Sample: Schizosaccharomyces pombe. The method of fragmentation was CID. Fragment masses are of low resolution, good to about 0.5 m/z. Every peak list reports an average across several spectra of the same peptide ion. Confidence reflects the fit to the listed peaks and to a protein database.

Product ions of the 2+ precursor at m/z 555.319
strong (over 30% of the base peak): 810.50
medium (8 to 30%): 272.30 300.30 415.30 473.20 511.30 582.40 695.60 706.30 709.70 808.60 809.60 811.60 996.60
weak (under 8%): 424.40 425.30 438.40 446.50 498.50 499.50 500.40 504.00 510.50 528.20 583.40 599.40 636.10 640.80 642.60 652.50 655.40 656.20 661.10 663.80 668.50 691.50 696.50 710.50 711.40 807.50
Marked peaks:
  272.30 a3
  300.30 b3
  415.30 b4
  510.50 y4
  511.30 b5-H2O
  582.40 b6-H2O
  695.60 y6
  696.50 y6 M+1
  810.50 y7
  811.60 y7 M+1
  996.60 y9
Sequences that fit:
1) LSVDNAHLIK - probable
Chemical formula: C49H84N14O15
Calculated monoisotopic mass: 1108.6241 Da
Intensity explained: 59%
Bonds covered: 4 of 9
From protein: Meiotic coiled-coil protein 5 (mcp5, Q9Y7J9)
Taxon: Schizosaccharomyces pombe